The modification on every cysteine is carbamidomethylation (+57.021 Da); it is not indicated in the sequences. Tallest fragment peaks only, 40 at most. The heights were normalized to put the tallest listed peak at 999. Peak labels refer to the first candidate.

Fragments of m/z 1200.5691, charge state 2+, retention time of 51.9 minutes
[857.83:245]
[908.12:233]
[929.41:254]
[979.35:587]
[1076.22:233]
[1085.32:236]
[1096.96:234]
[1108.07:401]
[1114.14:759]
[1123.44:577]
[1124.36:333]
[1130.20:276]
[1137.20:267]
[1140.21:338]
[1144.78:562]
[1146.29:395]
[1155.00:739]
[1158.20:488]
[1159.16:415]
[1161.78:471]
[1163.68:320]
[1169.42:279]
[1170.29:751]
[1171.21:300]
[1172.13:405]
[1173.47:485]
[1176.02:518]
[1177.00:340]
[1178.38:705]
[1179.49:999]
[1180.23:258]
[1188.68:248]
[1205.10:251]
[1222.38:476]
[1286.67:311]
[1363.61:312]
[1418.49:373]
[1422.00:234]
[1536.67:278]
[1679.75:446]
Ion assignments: y_8 at 908.12 | y_9 at 979.35 | b_11 at 1178.38 | y_11 at 1222.38 | y_16 at 1679.75
Suggested sequence: KDAGWYTVSAVNEAGVTTCNTR
Confidence in the match: low
Neutral mass: 2399.124 Da

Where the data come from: The digestion used trypsin. The experiment used CID for fragmentation. MS2 resolution: low (0.5 m/z tolerance).